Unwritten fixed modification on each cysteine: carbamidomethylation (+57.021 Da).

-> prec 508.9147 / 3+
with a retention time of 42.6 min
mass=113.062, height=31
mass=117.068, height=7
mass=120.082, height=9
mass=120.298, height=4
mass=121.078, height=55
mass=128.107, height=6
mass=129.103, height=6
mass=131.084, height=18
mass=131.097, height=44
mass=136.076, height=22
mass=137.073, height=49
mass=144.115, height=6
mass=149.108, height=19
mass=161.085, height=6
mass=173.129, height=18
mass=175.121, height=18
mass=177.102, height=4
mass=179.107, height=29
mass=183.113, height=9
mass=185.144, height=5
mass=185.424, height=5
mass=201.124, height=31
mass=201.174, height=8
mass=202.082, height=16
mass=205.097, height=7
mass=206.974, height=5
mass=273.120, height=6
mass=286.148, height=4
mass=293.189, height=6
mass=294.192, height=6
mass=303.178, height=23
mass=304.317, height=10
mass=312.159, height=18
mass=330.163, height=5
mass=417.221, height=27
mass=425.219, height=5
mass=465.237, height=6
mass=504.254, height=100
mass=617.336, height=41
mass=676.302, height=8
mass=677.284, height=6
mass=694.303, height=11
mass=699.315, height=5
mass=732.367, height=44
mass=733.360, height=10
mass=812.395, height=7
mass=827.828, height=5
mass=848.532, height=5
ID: VTEYSNVDISNAGR (prob. 0.99)
PTMs: none
Calculated mass: 1523.7216 Da
Bond coverage: 9 of 13
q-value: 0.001
Fragment matches:
136.076 imm Y
173.129 a(2)
175.121 y(1)
183.113 b(2)-H2O
201.124 b(2)
202.082 internal SN
273.120 internal SNA
286.148 y(3)-NH3
303.178 y(3)
312.159 b(3)-H2O
330.163 b(3)
417.221 y(4)
504.254 y(5)
617.336 y(6)
676.302 b(6)-H2O
677.284 b(6)-NH3
694.303 b(6)
732.367 y(7)

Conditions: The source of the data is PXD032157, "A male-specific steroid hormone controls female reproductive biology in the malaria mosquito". Sample species: Anopheles gambiae str. PEST. Conditions of this sample: material: female atrium (lower reproductive tract); treatment: mated to unlabelled male; time: 24 hours post-mating; extract: pellet (insoluble fraction). Protein cleavage by trypsin. Fragment spectra were generated by HCD and measured on Q Exactive HF.